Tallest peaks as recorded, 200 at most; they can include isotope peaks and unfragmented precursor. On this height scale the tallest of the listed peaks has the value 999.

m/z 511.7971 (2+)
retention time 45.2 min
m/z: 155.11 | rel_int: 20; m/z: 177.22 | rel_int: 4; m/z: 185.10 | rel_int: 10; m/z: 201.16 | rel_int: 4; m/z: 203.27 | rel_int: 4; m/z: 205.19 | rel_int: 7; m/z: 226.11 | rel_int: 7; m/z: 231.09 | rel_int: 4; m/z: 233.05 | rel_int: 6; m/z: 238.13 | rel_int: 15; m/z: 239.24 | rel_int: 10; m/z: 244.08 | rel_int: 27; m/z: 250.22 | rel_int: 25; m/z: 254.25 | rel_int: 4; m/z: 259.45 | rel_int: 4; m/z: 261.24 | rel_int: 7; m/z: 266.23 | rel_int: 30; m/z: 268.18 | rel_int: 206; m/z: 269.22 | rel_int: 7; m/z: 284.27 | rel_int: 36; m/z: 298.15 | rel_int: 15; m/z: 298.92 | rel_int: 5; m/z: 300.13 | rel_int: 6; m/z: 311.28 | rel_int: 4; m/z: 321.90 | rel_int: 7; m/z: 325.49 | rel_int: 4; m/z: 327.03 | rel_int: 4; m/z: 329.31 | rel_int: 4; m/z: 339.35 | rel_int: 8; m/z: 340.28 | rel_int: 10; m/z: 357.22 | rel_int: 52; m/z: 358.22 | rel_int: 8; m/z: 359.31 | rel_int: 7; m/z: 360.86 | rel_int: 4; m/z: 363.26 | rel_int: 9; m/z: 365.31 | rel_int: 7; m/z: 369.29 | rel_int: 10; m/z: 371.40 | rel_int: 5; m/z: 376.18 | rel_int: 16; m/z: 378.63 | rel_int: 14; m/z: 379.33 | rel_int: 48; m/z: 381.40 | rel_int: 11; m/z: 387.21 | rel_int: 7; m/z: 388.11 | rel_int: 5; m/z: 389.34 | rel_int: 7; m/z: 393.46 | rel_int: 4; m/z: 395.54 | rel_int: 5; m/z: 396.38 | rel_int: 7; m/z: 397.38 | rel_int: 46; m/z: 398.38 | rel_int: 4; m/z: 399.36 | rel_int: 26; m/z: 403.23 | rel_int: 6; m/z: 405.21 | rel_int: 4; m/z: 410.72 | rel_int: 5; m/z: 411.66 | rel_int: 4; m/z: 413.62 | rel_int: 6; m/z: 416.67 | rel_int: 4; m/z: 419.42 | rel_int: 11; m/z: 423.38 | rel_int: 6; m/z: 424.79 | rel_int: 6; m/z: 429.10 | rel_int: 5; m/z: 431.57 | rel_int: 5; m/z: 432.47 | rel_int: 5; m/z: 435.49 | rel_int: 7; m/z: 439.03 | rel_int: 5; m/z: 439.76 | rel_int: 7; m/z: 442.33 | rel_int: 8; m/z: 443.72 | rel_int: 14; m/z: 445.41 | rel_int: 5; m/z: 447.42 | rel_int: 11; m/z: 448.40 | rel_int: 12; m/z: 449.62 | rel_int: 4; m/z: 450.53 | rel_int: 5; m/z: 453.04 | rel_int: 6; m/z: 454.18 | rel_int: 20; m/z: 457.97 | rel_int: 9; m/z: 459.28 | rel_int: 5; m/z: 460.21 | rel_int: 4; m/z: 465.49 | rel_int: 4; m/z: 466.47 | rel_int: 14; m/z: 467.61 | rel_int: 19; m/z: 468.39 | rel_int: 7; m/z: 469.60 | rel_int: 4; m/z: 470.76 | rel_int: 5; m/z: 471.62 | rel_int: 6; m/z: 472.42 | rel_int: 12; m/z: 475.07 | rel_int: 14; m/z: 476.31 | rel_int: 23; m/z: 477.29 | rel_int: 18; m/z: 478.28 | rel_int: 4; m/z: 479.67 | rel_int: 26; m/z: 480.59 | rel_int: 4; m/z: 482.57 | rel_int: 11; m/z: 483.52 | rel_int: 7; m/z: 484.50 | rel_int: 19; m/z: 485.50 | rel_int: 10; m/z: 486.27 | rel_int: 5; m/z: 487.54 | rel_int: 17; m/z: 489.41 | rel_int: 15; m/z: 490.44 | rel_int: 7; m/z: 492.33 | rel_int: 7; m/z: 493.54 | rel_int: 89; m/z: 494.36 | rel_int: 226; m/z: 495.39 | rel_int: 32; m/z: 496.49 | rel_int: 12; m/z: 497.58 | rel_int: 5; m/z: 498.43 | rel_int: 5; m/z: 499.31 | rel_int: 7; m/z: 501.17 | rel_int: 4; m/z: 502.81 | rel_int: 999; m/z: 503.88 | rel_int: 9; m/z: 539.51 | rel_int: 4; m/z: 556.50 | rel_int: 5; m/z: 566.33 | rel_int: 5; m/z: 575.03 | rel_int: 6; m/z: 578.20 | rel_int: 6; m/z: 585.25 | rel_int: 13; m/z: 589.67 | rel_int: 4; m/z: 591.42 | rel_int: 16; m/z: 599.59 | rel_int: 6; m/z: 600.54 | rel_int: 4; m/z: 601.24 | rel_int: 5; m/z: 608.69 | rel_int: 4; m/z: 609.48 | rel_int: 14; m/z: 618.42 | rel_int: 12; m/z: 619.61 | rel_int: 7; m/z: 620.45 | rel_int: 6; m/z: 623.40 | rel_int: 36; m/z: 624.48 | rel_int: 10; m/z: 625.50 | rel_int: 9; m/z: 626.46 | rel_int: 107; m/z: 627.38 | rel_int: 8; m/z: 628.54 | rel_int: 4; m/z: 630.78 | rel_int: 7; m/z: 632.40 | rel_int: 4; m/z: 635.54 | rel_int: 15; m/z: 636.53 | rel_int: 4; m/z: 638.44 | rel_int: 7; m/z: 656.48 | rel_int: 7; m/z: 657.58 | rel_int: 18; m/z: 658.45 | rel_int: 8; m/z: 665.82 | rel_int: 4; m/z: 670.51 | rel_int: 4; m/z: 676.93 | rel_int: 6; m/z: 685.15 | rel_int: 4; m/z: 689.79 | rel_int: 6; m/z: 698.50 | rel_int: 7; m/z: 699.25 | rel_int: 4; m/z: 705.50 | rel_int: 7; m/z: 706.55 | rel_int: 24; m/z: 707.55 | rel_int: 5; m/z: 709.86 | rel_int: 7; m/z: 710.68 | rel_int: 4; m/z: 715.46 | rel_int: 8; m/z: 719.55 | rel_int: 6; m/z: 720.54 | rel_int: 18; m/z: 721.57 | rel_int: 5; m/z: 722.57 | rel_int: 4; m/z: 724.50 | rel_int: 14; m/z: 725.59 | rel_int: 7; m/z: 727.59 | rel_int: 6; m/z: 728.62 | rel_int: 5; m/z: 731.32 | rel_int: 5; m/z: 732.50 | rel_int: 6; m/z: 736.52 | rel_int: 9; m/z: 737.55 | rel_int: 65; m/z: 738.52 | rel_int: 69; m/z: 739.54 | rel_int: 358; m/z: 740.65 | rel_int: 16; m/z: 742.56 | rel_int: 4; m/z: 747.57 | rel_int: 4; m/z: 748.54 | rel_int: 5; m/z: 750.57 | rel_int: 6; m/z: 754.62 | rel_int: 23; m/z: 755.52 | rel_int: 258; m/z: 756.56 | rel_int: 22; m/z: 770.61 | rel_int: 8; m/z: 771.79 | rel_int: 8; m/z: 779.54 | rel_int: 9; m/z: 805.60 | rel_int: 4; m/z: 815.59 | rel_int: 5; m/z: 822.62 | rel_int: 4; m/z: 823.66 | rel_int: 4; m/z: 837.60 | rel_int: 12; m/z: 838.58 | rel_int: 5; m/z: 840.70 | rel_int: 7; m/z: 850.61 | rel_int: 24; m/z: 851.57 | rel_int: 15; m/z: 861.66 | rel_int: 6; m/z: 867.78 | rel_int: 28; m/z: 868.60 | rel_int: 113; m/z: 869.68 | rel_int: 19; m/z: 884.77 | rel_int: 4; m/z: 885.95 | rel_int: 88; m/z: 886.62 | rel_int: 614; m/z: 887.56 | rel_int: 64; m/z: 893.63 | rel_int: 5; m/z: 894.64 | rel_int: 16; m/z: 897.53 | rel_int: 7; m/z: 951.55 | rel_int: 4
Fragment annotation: 155.11 y1, 268.18 y2, 739.54 y6, 886.62 y7, 284.27 b2, 755.52 b6, 868.60 b7, 250.22 y2-H2O, 493.54 y4-H2O, 266.23 b2-H2O, 737.55 b6-H2O, 738.52 b6-NH3, 850.61 b7-H2O, 494.36 b4-H2O or y4-NH3, 626.46 y5 or b5, 502.81 parent-H2O++, 740.65 y6 13C, 756.56 b6 13C, 851.57 b7-H2O 13C, 869.68 b7 13C, 887.56 y7 13C
Peptide: K[Label:13C(6)15N(2)]FIDNELK[Label:13C(6)15N(2)], near certain
Modified residues: a heavy SILAC label on K1 and a heavy SILAC label on K8 | Chemical formula: C34[13C]12H75N7[15N]4O14 | Cleavages seen: 4 of 7 | Species: Staphylococcus aureus | Observed mass: 1021.580 Da

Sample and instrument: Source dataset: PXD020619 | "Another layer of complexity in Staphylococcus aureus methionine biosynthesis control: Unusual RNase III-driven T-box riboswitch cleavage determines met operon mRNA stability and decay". Origin (species): Staphylococcus aureus subsp. aureus str. Newman. The protease here was trypsin. The method of fragmentation was CID. Fragments were measured at unit resolution, so match them within 0.5 m/z.